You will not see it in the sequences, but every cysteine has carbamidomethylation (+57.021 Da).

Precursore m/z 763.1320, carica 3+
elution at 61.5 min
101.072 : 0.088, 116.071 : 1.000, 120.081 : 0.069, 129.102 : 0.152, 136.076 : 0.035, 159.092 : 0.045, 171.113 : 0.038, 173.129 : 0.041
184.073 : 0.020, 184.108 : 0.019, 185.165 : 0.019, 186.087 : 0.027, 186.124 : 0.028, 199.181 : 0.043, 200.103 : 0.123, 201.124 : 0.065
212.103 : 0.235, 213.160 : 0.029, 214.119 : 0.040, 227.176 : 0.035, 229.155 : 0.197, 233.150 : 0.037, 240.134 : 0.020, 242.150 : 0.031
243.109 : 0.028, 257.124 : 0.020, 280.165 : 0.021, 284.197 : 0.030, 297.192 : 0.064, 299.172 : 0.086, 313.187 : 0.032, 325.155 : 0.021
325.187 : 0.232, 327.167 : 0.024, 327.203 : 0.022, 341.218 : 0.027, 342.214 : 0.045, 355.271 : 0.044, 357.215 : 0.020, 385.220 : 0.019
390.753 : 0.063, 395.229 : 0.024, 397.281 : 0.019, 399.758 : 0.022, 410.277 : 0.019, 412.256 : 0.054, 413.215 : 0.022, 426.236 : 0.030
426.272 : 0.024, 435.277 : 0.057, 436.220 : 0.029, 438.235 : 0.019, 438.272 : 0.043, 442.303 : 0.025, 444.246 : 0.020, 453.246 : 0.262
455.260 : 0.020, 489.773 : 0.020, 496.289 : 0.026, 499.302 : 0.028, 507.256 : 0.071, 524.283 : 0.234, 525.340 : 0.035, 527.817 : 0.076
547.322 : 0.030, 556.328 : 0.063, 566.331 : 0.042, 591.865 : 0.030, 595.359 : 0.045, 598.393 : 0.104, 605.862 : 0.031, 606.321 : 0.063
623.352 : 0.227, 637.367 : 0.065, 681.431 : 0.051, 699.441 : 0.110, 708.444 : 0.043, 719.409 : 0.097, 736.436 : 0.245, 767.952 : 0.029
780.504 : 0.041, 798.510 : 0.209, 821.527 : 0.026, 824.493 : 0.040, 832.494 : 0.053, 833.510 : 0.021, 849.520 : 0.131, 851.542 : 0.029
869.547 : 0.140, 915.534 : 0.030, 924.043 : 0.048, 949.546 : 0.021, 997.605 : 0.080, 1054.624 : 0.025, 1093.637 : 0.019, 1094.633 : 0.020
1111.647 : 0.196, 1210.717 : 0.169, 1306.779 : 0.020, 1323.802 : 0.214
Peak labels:
| m/z | ion |
|---|---|
| 116.071 | y1 +P |
| 229.155 | y2 +L |
| 355.271 | b3 +KLL |
| 442.303 | b4 +S |
| 598.393 | b6 +GV |
| 699.441 | b7 +T |
| 798.510 | b8 +V |
| 399.758 | b8++ |
| 869.547 | b9 +A |
| 435.277 | b9++ |
| 997.605 | b10 +Q |
| 499.302 | b10++ |
| 1054.624 | b11 +G |
| 527.817 | b11++ |
| 1111.647 | b12 +G |
| 556.328 | b12++ |
| 1210.717 | b13 +V |
| 605.862 | b13++ |
| 1323.802 | b14 +L |
| 767.952 | b16++ +PN |
| 824.493 | b17++ +I |
| 924.043 | b19++ +QA |
| 681.431 | b7-H2O |
| 341.218 | b7-H2O++ |
| 780.504 | b8-H2O |
| 390.753 | b8-H2O++ |
| 851.542 | b9-H2O |
| 426.272 | b9-H2O++ |
| 1093.637 | b12-H2O |
| 547.322 | b12-H2O++ |
| 1306.779 | b14-NH3 |
| 915.534 | b19-NH3++ |
| 171.113 | internal VA |
| 173.129 | internal LS-CO |
| 184.108 | internal PN-CO |
| 185.165 | internal VL-CO |
| 186.087 | internal QG |
| 199.181 | internal LL-CO |
| 200.103 | internal AQ |
| 201.124 | internal LS |
| 212.103 | internal PN |
| 213.160 | internal VL |
| 214.119 | internal GGV |
| 227.176 | internal LL |
| 242.150 | internal IQ |
| 243.109 | internal QGG |
| 257.124 | internal AQG |
| 284.197 | internal AVL |
| 299.172 | internal VAQ |
| 313.187 | internal IQA |
| 325.187 | internal LPN |
| 327.203 | internal GGVL |
| 357.215 | internal LSGV |
| 397.281 | internal AVLL |
| 412.256 | internal IQAV |
| 438.272 | internal LPNI |
| 453.246 | internal PNIQ |
| 524.283 | internal PNIQA |
| 623.352 | internal PNIQAV |
| 101.072 | Q immonium |
| 1094.633 | b12-H2O iso1 |
Peptide call: KLLSGVTVAQGGVLPNIQAVLLP 99%
Modified residues: none
Elemental formula: C105H183N27O29
Precursor error: +2.9 ppm
Share of listed intensity explained: 75%
Bonds covered: 16 of 22
Precursor neutral mass: 2286.374 Da

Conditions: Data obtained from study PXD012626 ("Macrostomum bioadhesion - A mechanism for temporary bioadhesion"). Organism of origin: Macrostomum lignano. Conditions of this sample: strain: DV1; material: tail tissue; extract: deglycosylated. Proteins were digested with Lys-N. Setup: Q Exactive, HCD.